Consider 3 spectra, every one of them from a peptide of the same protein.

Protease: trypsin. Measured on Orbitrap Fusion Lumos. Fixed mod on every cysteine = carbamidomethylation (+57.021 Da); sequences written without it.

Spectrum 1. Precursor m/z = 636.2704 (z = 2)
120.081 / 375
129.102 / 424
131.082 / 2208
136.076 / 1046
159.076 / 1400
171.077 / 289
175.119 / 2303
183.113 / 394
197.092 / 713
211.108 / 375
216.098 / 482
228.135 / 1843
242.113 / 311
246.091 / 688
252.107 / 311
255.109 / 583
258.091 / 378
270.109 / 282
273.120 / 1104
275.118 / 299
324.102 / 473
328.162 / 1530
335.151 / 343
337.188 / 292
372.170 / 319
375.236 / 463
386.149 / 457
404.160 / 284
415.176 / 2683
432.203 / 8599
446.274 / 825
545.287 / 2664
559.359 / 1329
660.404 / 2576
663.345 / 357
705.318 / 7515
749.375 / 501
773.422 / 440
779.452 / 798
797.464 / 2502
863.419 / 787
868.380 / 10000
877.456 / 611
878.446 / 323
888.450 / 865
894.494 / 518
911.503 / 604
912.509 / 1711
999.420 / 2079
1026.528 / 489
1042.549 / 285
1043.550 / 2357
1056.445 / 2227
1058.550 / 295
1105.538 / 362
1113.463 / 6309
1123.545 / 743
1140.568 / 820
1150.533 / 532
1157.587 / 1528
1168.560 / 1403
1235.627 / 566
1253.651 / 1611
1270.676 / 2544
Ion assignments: y1 +R (175.12), y2 +C (335.15), y3 +P (432.20), y4 +I (545.29), y5 +C (705.32), y6 +Y (868.38), y7 +M (999.42), y8 +G (1056.45), y9 +G (1113.46), b2 +SA (159.08), b3 +G (216.10), b4 +G (273.12), b5 +M (404.16), y3-NH3 (415.18), b4-H2O (255.11), b5-H2O (386.15), a2 (131.08), int GGM (246.09), int PC (258.09), int YC (324.10), immonium Y (136.08)
Sequences that fit:
1. SAGGMYCIPCR	confident

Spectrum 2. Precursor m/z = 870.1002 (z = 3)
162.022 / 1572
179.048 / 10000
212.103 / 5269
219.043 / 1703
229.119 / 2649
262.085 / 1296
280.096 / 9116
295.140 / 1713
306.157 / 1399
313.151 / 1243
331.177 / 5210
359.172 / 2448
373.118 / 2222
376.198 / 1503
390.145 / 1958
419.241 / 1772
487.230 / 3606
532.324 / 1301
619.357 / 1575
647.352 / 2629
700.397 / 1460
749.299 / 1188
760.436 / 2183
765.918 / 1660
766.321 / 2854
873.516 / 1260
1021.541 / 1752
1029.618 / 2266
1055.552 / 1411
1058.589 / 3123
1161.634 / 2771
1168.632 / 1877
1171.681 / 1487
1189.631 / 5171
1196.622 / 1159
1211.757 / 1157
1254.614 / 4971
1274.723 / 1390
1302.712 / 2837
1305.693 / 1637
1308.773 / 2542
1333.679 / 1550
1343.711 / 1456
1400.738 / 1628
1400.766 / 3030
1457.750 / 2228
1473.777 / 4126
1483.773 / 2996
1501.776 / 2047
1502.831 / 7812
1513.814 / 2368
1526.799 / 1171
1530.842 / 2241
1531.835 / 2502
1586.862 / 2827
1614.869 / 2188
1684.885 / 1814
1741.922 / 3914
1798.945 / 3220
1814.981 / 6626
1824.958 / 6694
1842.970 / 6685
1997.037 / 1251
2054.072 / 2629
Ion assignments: y1 +C (179.05), y2 +T (280.10), y7 (766.32), b2 +ID (229.12), b6 (647.35), b7 +L (760.44), b8 +I (873.52), b9 +R (1029.62), b12(2+) +PIC (700.40), b13 +M (1530.84), b13(2+) (765.92), b15 +PG (1684.89), b16 +G (1741.92), b17 +T (1842.97), b19 +PG (1997.04), b20 +G (2054.07), y2-H2O (262.09), y3-H2O (390.15), y7-NH3 (749.30), b13-NH3 (1513.81), b17-H2O (1824.96), a6 (619.36), a13 (1502.83), a17 (1814.98), int PGG (212.10), int PAH (306.16), int PGGT (313.15), int PGGF (359.17), int LPAH (419.24), int PGGFQ (487.23), int PAHLI (532.32), b13 M+1 (1531.84)
Sequences that fit:
1. IDLPAHLIRPICMPGGTPGGFQTC	confident

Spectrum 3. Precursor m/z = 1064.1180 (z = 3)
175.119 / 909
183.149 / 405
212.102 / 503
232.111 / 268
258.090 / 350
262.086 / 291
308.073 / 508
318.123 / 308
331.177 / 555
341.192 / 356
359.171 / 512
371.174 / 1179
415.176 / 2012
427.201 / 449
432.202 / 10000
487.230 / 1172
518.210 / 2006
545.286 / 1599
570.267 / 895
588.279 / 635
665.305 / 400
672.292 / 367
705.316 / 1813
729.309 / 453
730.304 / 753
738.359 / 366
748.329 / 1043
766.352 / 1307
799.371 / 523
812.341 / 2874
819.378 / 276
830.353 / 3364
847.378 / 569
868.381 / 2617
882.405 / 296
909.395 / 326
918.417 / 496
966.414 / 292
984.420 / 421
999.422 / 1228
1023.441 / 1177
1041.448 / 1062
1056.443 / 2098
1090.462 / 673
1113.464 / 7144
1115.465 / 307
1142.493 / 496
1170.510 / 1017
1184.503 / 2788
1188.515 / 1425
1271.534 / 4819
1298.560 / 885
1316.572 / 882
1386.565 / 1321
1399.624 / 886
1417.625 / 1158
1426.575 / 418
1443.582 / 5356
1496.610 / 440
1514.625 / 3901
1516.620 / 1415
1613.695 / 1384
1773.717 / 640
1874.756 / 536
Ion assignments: y1 +R (175.12), y3 +PC (432.20), y4 +I (545.29), y5 +C (705.32), y6 +Y (868.38), y7 +M (999.42), y8 +G (1056.44), y9 +G (1113.46), y10 +A (1184.50), y11 +S (1271.53), y12 +D (1386.57), y13 +G (1443.58), y14 +A (1514.63), y15 +V (1613.70), y16 +C (1773.72), y17 +T (1874.76), b3 +PIC (371.17), b4 +M[Oxidation] (518.21), b7 +PGG (729.31), b8 +T (830.35), b10 +PG (984.42), b11 +G (1041.45), b12 +F (1188.52), b13 +Q (1316.57), b14 +T (1417.63), y2-NH3 (318.12), y3-NH3 (415.18), y14-H2O (1496.61), b7-CH4SO (665.31), b8-CH4SO (766.35), b8-H2O (812.34), b9-H2O (909.40), b10-H2O (966.41), b11-H2O (1023.44), b12-H2O (1170.51), b13-H2O (1298.56), b14-H2O (1399.62), a2 (183.15), int PGG (212.10), int PC (258.09), int TC (262.09), int CM[Oxidation] (308.07), int PGGF (359.17), int PGGFQ (487.23), int PGGFQT (588.28)
Sequences that fit:
1. PICM[Oxidation]PGGTPGGFQTCVAGDSAGGMYCIPCR	confident

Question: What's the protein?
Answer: Uncharacterized protein (g.10004, A0A1B6F503, Cuerna arida).

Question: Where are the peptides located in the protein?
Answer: IDLPAHLIRPICMPGGTPGGFQTC (64-87), PICMPGGTPGGFQTCVAGDSAGGMYCIPCR (73-102), SAGGMYCIPCR (92-102).

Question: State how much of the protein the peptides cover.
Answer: 25% (39 of 154 residues).